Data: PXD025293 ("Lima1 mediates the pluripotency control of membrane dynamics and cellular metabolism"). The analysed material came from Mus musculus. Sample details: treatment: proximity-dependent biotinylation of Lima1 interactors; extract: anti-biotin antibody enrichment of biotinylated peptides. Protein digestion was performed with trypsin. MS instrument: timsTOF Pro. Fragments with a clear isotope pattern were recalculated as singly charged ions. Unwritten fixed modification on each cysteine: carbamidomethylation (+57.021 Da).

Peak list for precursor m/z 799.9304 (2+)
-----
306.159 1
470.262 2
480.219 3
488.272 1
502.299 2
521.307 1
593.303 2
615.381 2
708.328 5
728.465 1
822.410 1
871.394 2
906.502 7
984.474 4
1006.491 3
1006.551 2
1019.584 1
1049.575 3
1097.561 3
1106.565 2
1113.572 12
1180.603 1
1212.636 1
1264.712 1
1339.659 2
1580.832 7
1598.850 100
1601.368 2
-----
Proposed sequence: HGGDIIDYLLNQLK
Conf.: high
Mods: none
Chemical formula: C72H115N19O22
Error: -0.1 ppm
Matched intensity: 72%
Protein match: 26S proteasome non-ATPase regulatory subunit 1 (Psmd1, Q3TXS7)
Taxon: Mus musculus
Precursor neutral mass: 1597.846 Da
Specificity: one end was not made by the enzyme
Assigned peaks: b5 = 480.22, y4 = 502.30, b6 = 593.30, y5 = 615.38, b7 = 708.33, y6 = 728.47, b8 = 871.39, b9 = 984.47, y8 = 1006.55, b10 = 1097.56, b12 = 1339.66, p = 1598.85